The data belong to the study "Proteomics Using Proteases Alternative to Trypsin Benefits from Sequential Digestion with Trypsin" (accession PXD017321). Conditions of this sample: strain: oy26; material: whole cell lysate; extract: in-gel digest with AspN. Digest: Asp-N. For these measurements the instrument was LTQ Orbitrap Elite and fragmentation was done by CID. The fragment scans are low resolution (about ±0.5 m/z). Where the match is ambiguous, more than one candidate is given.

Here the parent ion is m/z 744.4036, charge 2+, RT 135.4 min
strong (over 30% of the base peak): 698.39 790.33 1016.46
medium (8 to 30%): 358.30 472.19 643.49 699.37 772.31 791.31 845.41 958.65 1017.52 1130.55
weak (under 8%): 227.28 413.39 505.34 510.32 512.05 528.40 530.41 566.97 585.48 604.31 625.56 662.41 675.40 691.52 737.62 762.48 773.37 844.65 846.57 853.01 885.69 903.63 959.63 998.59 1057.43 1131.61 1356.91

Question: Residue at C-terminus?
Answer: Leucine or isoleucine, symbol L/I.

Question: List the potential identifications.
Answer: {"DESVVLFLLNPEL": "99%"}

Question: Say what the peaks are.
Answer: 227.28: b2-H2O; 358.30: y3; 413.39: b4-H2O; 472.19: y4; 530.41: b5; 585.48: y5; 643.49: b6; 698.39: y6; 699.37: y6+i; 762.48: a7; 772.31: b7-H2O; 773.37: b7-H2O+i; 790.33: b7; 791.31: b7+i; 845.41: y7; 846.57: y7+i; 885.69: b8-H2O; 903.63: b8; 958.65: y8; 959.63: y8+i; 998.59: b9-H2O; 1016.46: b9; 1017.52: b9+i; 1130.55: b10; 1131.61: b10+i; 1356.91: b12

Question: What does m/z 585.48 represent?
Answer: The ion y5 accounts for m/z 585.48: the last 5 residues (LNPEL), charge 1+.